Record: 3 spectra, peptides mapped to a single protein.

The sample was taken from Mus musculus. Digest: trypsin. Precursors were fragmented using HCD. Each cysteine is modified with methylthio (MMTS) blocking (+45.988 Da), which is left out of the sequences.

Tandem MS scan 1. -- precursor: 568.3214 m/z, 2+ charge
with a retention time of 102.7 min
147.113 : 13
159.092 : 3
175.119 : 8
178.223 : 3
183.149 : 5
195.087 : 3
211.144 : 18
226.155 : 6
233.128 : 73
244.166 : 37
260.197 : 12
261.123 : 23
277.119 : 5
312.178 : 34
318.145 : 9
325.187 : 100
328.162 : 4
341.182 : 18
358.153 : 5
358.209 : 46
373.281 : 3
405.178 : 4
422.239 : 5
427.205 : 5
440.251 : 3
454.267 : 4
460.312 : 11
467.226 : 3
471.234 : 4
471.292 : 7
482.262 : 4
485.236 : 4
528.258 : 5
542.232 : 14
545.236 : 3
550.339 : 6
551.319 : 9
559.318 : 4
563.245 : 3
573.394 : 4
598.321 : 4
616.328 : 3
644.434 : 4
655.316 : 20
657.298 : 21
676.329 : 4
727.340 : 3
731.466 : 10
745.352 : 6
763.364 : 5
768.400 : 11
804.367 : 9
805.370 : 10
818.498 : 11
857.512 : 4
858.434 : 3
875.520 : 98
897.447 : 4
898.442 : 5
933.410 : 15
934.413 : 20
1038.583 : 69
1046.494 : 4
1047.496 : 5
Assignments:
147.113: y1 +K
260.197: y2 +L
373.281: y3 +I
460.312: y4 +S
573.394: y5 +I
644.434: y6 +A
731.466: y7 +S
818.498: y8 +S
875.520: y9 +G
1038.583: y10 +Y
261.123: b2 +PY
318.145: b3 +G
405.178: b4 +S
563.245: b6 +SA
676.329: b7 +I
763.364: b8 +S
857.512: y9-H2O
545.236: b6-H2O
745.352: b8-H2O
858.434: b9-H2O
233.128: a2
559.318: precursor-H2O^2
Interpretation: PYGSSAISILK (prob. 99%)

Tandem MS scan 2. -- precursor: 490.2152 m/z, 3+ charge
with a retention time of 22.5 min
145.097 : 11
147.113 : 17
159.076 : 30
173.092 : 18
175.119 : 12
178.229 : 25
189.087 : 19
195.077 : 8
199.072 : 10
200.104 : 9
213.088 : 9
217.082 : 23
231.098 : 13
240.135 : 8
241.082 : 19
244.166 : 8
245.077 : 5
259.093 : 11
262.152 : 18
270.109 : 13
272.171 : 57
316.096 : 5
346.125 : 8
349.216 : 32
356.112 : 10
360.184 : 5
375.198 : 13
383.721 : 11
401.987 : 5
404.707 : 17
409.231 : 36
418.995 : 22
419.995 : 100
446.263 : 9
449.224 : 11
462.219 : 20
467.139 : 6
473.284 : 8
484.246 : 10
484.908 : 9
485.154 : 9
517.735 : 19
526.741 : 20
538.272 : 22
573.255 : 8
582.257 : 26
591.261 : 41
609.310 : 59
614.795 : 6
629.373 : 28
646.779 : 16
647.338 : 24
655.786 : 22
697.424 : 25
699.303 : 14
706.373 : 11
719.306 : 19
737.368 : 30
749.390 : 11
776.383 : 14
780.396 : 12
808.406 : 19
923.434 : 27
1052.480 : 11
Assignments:
175.119: y1 +R
272.171: y2 +P
409.231: y3 +H
538.272: y4 +Q[+0.9840]
609.310: y5 +A
737.368: y6 +Q
808.406: y7 +A
404.707: y7^2
923.434: y8 +D
462.219: y8^2
1052.480: y9 +E
526.741: y9^2
591.261: y10^2 +E
655.786: y11^2 +E
699.303: y12^2 +S
159.076: b2 +AS
517.735: y9-H2O^2
582.257: y10-H2O^2
646.779: y11-H2O^2
270.109: b3-H2O
189.087: SE-CO internal
199.072: SE-H2O internal
200.104: AQ internal
217.082: SE internal
231.098: EE-CO internal
241.082: EE-H2O internal
245.077: ED internal
259.093: EE internal
346.125: SEE internal
Interpretation: ASEEEDAQAQ[+0.9840]HPR (prob. 99%)

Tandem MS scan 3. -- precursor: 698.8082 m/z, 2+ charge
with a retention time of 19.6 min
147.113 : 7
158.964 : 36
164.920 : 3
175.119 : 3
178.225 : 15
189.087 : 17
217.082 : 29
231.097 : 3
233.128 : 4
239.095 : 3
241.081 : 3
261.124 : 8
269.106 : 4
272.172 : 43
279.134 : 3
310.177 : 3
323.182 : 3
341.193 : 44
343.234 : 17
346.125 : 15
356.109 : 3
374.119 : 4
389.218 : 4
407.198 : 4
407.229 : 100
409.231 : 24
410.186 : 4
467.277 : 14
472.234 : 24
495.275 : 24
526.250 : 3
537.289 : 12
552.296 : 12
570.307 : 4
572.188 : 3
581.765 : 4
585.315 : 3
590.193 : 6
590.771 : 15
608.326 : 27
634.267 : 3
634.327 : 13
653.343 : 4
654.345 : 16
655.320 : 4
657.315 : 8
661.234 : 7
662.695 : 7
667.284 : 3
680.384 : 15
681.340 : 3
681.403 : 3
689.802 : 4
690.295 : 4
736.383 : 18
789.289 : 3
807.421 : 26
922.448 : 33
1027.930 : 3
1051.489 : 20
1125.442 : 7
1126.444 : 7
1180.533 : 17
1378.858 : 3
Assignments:
175.119: y1 +R
272.172: y2 +P
409.231: y3 +H
537.289: y4 +Q
608.326: y5 +A
736.383: y6 +Q
807.421: y7 +A
922.448: y8 +D
1051.489: y9 +E
526.250: y9^2
1180.533: y10 +E
590.771: y10^2
217.082: b2 +SE
346.125: b3 +E
590.193: b5 +ED
661.234: b6 +A
789.289: b7 +Q
1125.442: b10 +AQH
581.765: y10-H2O^2
572.188: b5-H2O
189.087: a2
689.802: precursor-H2O^2
690.295: precursor-NH3^2
356.109: EED-H2O internal
374.119: EED internal
1126.444: b10 M+1
Interpretation: SEEEDAQAQHPR (prob. 99%)

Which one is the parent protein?
Ankyrin repeat domain-containing protein 11 (Ankrd11, E9Q4F7).